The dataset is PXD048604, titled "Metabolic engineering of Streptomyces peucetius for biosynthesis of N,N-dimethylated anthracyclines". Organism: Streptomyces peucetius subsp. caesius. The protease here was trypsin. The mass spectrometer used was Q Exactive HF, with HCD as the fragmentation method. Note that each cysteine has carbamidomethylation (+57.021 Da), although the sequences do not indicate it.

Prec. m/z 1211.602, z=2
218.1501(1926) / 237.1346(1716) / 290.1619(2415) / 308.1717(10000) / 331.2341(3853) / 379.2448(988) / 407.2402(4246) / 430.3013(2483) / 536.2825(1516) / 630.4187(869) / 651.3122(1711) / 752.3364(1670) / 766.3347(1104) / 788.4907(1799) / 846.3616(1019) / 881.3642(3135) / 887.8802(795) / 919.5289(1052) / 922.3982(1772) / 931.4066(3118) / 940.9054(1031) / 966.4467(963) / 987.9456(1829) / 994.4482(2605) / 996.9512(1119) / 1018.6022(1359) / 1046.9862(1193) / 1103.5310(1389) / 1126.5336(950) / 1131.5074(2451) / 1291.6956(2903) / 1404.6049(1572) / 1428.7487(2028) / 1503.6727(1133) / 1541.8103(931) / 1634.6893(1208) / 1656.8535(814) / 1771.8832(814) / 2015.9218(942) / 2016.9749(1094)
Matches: {"AVHVEDDDLHGTDVMGTSLVLAK": "99%"}
Molecular formula: C103H168N28O37S; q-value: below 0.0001; Stretches of unproven order: A1-V2, G11-D13, S18-L19, A22-K23
What each peak is:
* 218.15 = y2
* 237.13 = int(VH)
* 290.16 = b3-H2O
* 308.17 = b3
* 331.23 = y3
* 379.24 = a4
* 407.24 = b4
* 430.30 = y4
* 536.28 = b5
* 630.42 = y6
* 651.31 = b6
* 752.34 = b14²⁺
* 766.33 = b7
* 788.49 = y8
* 846.36 = b16²⁺
* 881.36 = b8
* 887.88 = b17-H2O²⁺
* 919.53 = y9
* 931.41 = b18-H2O²⁺
* 966.45 = a9
* 987.95 = b19-H2O²⁺
* 994.45 = b9
* 996.95 = b19²⁺
* 1018.60 = y10
* 1126.53 = y21²⁺
* 1131.51 = b10
* 1291.70 = y13
* 1404.60 = b13
* 1428.75 = y14
* 1503.67 = b14
* 1634.69 = b15
* 1656.85 = y16
* 1771.88 = y17